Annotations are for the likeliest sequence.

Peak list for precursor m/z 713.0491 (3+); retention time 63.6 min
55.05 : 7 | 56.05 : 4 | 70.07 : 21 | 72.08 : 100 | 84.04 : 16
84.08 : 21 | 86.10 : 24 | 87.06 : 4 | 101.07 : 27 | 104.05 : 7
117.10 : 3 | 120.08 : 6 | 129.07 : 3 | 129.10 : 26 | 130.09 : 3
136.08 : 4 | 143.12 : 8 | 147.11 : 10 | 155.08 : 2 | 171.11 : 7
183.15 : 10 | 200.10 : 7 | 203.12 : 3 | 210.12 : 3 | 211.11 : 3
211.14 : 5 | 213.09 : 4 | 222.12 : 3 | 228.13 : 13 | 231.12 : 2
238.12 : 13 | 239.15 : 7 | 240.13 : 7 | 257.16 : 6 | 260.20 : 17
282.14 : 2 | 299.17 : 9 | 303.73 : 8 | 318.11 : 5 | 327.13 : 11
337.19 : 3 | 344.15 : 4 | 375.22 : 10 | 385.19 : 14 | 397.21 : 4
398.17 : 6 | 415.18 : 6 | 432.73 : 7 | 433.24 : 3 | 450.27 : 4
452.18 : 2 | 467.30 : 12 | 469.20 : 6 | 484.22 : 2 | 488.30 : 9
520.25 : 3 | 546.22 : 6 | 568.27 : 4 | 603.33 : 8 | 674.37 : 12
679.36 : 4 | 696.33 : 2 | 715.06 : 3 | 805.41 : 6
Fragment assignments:
* 147.11 = y(1) +K
* 260.20 = y(2) +L
* 375.22 = y(3) +D
* 488.30 = y(4) +L
* 603.33 = y(5) +D
* 674.37 = y(6) +A
* 805.41 = y(7) +M
* 257.16 = b(2) +KQ
* 467.30 = b(4) +PL
* 397.21 = b(7)^2 +PDN
* 432.73 = b(8)^2 +A
* 129.10 = y(1)-18
* 130.09 = y(1)-17
* 239.15 = b(2)-18
* 240.13 = b(2)-17
* 120.08 = b(2)-18^2
* 337.19 = b(3)-17
* 450.27 = b(4)-17
* 143.12 = int AV-28
* 171.11 = int AV
* 183.15 = int PL-28
* 200.10 = int QA
* 203.12 = int VM-28
* 211.14 = int PL
* 213.09 = int PD
* 228.13 = int VQ
* 231.12 = int VM
* 299.17 = int AVQ
* 318.11 = int MAD
* 327.13 = int PDN
* 398.17 = int PDNA
* 415.18 = int ADLD
* 469.20 = int PDNAA
* 568.27 = int PDNAAV
* 70.07 = immonium P
* 72.08 = immonium V
* 84.04 = immonium Q-17
* 84.08 = immonium K-17
* 86.10 = immonium L/I
* 87.06 = immonium N
* 101.07 = immonium Q
* 104.05 = immonium M
Shortlist:
1. KQPLPDNAAVQAVMADLDLK (0.99)
Calculated mass: 2136.1249 Da; Error: +0.3 ppm; Share of listed intensity explained: 83%; Protein match: DNA topoisomerase 1 (topA, A0A3F3H1L7); Location: 239-258; Organism: Fructobacillus tropaeoli; Order taken from the database: K1-Q2, P3-L4, P5-N7, A9-V13

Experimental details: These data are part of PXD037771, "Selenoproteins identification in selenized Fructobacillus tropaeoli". Species sampled: Fructobacillus tropaeoli. The sample: strain: CRL 2034; material: cell-free extract; medium: MRSf; time: 24 h growth; extract: size-exclusion chromatography selenium peak fraction, trypsin digest. Digestion enzyme: trypsin. Spectra were acquired by HCD fragmentation; the instrument was Q Exactive HF.